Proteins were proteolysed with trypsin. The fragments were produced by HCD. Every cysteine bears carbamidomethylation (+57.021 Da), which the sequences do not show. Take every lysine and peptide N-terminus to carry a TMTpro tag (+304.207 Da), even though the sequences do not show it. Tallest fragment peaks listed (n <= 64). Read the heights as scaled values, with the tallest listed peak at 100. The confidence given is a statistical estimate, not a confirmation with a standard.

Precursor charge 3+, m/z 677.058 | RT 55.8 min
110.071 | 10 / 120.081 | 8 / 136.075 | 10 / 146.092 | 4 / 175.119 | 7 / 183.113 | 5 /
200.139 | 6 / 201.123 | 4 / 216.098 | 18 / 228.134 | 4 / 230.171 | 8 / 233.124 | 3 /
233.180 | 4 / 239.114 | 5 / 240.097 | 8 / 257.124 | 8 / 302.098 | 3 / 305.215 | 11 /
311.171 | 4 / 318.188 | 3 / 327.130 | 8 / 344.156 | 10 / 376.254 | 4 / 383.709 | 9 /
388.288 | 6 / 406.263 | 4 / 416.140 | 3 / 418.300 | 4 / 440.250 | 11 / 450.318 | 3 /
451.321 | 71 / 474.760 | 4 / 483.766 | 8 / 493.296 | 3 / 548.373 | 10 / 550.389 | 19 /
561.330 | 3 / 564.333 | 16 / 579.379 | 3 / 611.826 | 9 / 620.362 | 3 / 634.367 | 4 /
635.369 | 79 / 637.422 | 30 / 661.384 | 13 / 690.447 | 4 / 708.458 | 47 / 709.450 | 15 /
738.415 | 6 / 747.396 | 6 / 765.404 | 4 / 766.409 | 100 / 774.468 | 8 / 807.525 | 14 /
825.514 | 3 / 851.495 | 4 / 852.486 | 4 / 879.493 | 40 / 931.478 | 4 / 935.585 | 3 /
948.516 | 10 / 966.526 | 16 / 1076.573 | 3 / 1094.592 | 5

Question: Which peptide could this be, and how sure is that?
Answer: TSAAMLSQQVASVK (near certain, 99%)

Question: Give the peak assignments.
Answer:
183.113,internal LS-H2O
200.139,internal QV-CO
201.123,internal LS
216.098,internal SQ
228.134,internal QV
257.124,internal QQ
305.215,whole tag
344.156,internal SQQ
406.263,b1
451.321,y1
493.296,b2
550.389,y2
564.333,b3
635.369,b4
637.422,y3
690.447,y4-H2O
708.458,y4
738.415,a5
766.409,b5
807.525,y5
851.495,a6
879.493,b6
935.585,y6
948.516,b7-H2O
966.526,b7
1076.573,b8-H2O
1094.592,b8

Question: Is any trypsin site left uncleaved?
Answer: Count: 0.

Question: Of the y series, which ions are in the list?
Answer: y1, y2, y3, y4, y5 and y6.

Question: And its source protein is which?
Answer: Mitotic deacetylase-associated SANT domain protein (MIDEAS, Q6PJG2), residues 83 to 96.

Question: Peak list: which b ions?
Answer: b1, b2, b3, b4, b5, b6, b7 and b8.